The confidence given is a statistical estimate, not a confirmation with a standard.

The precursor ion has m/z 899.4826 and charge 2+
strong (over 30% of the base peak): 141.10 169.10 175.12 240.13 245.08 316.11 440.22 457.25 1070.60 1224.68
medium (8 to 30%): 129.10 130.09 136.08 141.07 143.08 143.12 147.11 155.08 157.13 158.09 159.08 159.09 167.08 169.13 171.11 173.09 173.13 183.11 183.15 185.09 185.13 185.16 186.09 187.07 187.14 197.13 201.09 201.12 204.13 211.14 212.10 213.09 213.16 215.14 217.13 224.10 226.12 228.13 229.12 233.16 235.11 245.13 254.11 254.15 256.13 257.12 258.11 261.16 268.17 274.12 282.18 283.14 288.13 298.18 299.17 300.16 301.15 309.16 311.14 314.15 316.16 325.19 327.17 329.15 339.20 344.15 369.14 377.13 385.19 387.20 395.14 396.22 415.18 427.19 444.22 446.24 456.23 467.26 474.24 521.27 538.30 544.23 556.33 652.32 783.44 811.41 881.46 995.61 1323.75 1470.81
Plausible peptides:
  ADLDEALPALNAAMAALK (very likely)
Chemical formula: C78H132N20O26S
Calculated monoisotopic mass: 1796.9342 Da
Error: +9.1 ppm
Protein: AAA+ ATPase domain-containing protein (CHLRE_14g627576v5, A0A2K3CYE9)
Order not shown by the fragments: A1-D2, A6-L7, P8-L17
Matched peaks: y11 1070.60, y1-H2O 129.10, a2 159.08, y1 147.11, b3 300.16, b2 187.07, y1-NH3 130.09, b4 415.18, b5 544.23

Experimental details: Sampled organism(s): Chlamydomonas reinhardtii. Sample details: strain: M32; genotype: wild type; material: isolated cilia. Digestion: trypsin. Tandem mass spectra were obtained on Q Exactive HF by means of HCD fragmentation.